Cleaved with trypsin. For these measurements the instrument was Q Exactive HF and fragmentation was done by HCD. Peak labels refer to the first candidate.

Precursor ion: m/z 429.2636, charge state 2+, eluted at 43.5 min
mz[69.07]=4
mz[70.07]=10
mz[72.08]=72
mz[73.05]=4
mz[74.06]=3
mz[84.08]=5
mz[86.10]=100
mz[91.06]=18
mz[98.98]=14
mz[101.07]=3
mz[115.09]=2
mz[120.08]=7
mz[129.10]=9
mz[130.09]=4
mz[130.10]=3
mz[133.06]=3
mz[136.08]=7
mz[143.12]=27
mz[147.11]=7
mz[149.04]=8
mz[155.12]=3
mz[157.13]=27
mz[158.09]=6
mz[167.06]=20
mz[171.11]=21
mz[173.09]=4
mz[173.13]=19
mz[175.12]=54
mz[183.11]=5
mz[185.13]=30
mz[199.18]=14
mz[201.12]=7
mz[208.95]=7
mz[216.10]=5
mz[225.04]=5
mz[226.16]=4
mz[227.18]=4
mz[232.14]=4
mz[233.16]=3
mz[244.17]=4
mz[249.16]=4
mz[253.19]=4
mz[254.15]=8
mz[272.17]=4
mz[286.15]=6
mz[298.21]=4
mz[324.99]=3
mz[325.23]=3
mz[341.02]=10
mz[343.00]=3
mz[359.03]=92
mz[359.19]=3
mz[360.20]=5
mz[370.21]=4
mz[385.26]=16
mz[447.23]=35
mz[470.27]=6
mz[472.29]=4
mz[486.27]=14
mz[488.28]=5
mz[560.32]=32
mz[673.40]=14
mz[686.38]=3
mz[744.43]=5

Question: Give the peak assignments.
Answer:
175.12	y1
232.14	y2
360.20	y3
447.23	y4
560.32	y5
673.40	y6
744.43	y7
185.13	b2
298.21	b3
158.09	y1-NH3
157.13	a2
86.10	Imm-L/I
101.07	Imm-Q

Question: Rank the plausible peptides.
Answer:
1) IAIISQGR, secure, 99%

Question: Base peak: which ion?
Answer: The peak at m/z 86.10 is Imm-L/I: the immonium ion of leucine or isoleucine.

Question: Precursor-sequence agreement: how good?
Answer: theoretical_mz=429.2638; error=-0.5 ppm.

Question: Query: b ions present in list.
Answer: b2 and b3.

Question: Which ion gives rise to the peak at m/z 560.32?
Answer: Ion y5 is the peak at m/z 560.32: the last 5 residues (ISQGR), charge 1+.